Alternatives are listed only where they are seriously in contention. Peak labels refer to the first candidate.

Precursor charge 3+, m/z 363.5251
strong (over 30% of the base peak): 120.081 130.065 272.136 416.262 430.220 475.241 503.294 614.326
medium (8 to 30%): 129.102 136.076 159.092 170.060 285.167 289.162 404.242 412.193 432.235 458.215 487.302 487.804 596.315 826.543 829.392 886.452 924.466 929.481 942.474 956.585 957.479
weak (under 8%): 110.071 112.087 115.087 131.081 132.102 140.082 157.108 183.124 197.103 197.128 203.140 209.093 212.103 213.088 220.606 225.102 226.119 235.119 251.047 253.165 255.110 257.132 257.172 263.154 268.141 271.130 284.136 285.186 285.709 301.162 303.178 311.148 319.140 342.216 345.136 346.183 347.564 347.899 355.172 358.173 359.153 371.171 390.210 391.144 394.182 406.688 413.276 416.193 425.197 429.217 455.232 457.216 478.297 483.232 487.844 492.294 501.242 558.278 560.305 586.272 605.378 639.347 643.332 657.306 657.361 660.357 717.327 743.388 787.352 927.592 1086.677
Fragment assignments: imm. R-NH3 112.087; y1 132.102; imm. W 159.092; y2 203.140; b3-H2O 2+ 220.606; b2-NH3 255.110; b2 272.136; int(GRA) 285.167; int(SGR) 301.162; y3-NH3 342.216; y4 416.262; int(QSGR) 429.217; a3 430.220; b3 458.215; y5 503.294; a4 558.278; b4 586.272; y6-NH3 614.326
Likeliest peptide: RDWQSGRAL, probability 0.99
Chemical formula: C46H73N17O14
Calculated monoisotopic mass: 1087.5523 Da
Precursor error: +1.1 ppm
Share of listed intensity explained: 39%
Backbone bonds with an ion: 6 of 8
Measured neutral mass: 1087.553 Da
Residues the ladder does not order: R1-D2, G6-R7

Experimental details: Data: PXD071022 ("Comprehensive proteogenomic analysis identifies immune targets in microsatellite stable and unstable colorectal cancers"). Organism of origin: Homo sapiens. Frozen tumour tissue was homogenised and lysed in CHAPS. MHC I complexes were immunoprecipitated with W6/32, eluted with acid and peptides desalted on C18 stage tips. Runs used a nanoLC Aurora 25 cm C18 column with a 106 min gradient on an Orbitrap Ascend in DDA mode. Which protease was used? None; the peptides were measured undigested. Which instrument? Orbitrap Ascend.